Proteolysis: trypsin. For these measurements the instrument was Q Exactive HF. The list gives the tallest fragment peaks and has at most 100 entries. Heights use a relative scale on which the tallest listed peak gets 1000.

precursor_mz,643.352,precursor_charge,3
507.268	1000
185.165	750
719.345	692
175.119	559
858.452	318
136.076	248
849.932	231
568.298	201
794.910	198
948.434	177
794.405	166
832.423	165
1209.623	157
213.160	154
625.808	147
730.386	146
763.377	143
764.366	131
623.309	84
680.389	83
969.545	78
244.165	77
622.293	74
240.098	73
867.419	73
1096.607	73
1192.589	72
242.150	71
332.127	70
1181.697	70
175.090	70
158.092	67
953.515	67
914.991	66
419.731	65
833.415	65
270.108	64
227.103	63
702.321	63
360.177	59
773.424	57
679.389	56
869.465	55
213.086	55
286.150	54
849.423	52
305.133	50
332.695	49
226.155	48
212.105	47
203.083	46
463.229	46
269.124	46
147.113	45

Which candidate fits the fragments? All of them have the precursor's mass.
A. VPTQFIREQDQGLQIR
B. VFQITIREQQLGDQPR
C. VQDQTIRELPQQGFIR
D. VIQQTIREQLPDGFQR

D, which is VIQQTIREQLPDGFQR. Matches (b and y ions) = 2 for A, 2 for B, 2 for C and 12 for D.

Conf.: 99%
Identified fragments:
158.092  y1-NH3
175.119  y1
185.165  a2
213.086  internal-PD
213.160  b2
242.150  internal-IQ
270.108  internal-PDG
286.150  y2-NH3
360.177  y6(2+)
507.268  y4
622.293  y5
702.321  y6-NH3
719.345  y6
730.386  y12(2+)
794.405  y13(2+)
794.910  y13(2+) isotope
832.423  y7
849.932  y14-NH3(2+)
858.452  y14(2+)
914.991  y15(2+)
1096.607  b9